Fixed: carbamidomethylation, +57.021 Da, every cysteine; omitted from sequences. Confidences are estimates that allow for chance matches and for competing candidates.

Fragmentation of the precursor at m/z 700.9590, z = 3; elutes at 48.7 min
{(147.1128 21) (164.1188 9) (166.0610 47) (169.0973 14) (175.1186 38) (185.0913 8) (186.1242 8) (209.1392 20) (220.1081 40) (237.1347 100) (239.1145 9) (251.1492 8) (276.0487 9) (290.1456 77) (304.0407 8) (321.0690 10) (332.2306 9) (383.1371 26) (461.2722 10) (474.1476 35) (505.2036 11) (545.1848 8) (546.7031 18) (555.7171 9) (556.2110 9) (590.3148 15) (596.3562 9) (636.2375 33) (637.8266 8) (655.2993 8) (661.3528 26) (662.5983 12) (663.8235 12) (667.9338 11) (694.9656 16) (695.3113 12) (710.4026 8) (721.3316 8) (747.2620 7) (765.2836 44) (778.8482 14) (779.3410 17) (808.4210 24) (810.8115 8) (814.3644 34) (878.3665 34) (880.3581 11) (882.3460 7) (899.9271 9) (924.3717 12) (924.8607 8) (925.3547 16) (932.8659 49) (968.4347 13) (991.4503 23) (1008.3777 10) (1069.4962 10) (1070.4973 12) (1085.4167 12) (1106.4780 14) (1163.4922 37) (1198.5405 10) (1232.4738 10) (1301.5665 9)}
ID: VHTE[Methyl]CCHGDLLECADDR
Chance of being right: 90%
Mods: methylation on E4 | Formula: C82H129N27O32S3 | Calculated mass: 2099.8459 Da | Precursor error: +4.4 ppm | Explained intensity: 45% | Source protein: Albumin (ALB, P02768) | Position in protein: 265-281 | Taxon: Homo sapiens | Precursor neutral mass: 2099.855 Da
Marked peaks:
{(147.1128 21)(?) (164.1188 9)(?) (166.0610 47)(?) (169.0973 14)(?) (175.1186 38)(y1) (185.0913 8)(?) (186.1242 8)(?) (209.1392 20)(a2) (220.1081 40)(?) (237.1347 100)(b2) (239.1145 9)(int(HT)) (251.1492 8)(?) (276.0487 9)(?) (290.1456 77)(y2) (304.0407 8)(?) (321.0690 10)(int(CC)) (332.2306 9)(?) (383.1371 26)(?) (461.2722 10)(?) (474.1476 35)(?) (505.2036 11)(?) (545.1848 8)(?) (546.7031 18)(b9-H2O^2) (555.7171 9)(?) (556.2110 9)(?) (590.3148 15)(?) (596.3562 9)(?) (636.2375 33)(y5) (637.8266 8)(?) (655.2993 8)(?) (661.3528 26)(?) (662.5983 12)(?) (663.8235 12)(?) (667.9338 11)(y16^3) (694.9656 16)(?) (695.3113 12)(?) (710.4026 8)(?) (721.3316 8)(?) (747.2620 7)(?) (765.2836 44)(y6) (778.8482 14)(?) (779.3410 17)(?) (808.4210 24)(?) (810.8115 8)(y13^2) (814.3644 34)(?) (878.3665 34)(y7) (880.3581 11)(?) (882.3460 7)(y14^2) (899.9271 9)(?) (924.3717 12)(?) (924.8607 8)(?) (925.3547 16)(?) (932.8659 49)(y15^2) (968.4347 13)(?) (991.4503 23)(y8) (1008.3777 10)(?) (1069.4962 10)(?) (1070.4973 12)(?) (1085.4167 12)(?) (1106.4780 14)(y9) (1163.4922 37)(y10) (1198.5405 10)(?) (1232.4738 10)(?) (1301.5665 9)(?)}

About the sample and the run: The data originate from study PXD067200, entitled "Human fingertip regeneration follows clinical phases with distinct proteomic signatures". Sample: Homo sapiens. Sample details: material: wound fluid; clinical group: fingertip amputation wound; treatment: silicone finger cap. Digestion enzyme: trypsin. The peptides were measured on Q Exactive HF.